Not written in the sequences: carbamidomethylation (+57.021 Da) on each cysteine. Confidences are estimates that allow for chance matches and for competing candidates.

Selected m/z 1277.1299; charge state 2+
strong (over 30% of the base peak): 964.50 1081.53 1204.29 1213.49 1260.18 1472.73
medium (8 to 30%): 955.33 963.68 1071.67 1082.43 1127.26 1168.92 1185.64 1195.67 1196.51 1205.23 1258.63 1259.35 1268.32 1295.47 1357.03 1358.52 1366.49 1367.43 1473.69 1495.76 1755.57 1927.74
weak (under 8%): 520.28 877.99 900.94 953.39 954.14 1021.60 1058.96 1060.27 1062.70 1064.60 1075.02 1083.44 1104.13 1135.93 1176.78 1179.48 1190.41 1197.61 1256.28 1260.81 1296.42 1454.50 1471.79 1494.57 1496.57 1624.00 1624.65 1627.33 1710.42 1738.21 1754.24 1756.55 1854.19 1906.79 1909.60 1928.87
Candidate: ALVEVDGDMEKAVDYLRENGMAK
Confidence: confident
Mods: none
Precursor error: +7.9 ppm
Matched intensity: 37%
Bonds covered: 9 of 22
Source protein: Elongation factor Ts (tsf, A0A2T5IK99)
Residues: 26-48
Order not fixed by the main ion series: A1-V5, D6-D8, M9-E10, Y15-E18, N19-A22
Annotated peaks: 520.28 y5 | 877.99 y15++ | 1021.60 y18++ | 1064.60 y9-NH3 | 1081.53 y9 | 1082.43 y9 iso1 | 1179.48 y10-NH3 | 1196.51 y10 | 1197.61 y10 iso1 | 1204.29 b22++ | 1258.63 b12 | 1268.32 p-H2O++ | 1295.47 y11 | 1296.42 y11 iso1 | 1366.49 y12 | 1367.43 y12 iso1 | 1454.50 b14-H2O | 1472.73 b14 | 1473.69 b14 iso1 | 1494.57 y13

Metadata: Derived from Trichococcus patagoniensis. Conditions of this sample: strain: DSM 18806T; material: cells; treatment: growth at 0 °C; extract: French press lysate, in-gel tryptic digest; fraction: gel slice c. Proteins were cut into peptides with trypsin. Spectra were acquired by CID fragmentation; the instrument was LTQ Orbitrap. Fragment masses are of low resolution, good to about 0.5 m/z.